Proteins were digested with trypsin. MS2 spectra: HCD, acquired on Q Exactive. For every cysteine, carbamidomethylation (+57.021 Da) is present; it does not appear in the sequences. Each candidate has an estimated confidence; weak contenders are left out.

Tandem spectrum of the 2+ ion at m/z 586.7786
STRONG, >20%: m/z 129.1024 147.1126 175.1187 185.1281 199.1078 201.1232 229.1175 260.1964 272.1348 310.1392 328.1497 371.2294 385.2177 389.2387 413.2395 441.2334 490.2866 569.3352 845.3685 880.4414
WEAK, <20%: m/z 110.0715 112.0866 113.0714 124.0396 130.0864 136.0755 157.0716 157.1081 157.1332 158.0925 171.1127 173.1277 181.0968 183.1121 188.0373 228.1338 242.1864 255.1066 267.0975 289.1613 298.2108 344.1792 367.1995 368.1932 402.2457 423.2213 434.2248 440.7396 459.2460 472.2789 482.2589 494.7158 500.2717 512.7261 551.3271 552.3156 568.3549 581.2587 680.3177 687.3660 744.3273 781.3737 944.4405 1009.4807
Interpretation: VEVTYM(+15.99)TGEK 0.99
Mass error: -0.4 ppm | Cleavages seen: 6 of 9 | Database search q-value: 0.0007 | Neutral mass: 1171.543 Da
Identified fragments: 201.12 [a2], 229.12 [b2], 147.11 [y1], 129.10 [y1-H2O], 880.44 [y8-CH4SO], 845.37 [y7], 136.08 [imm Y], 781.37 [y7-CH4SO], 944.44 [y8], 130.09 [y1-NH3], 744.33 [y6], 434.22 [y4], 581.26 [y5], 1009.48 [y9-CH4SO]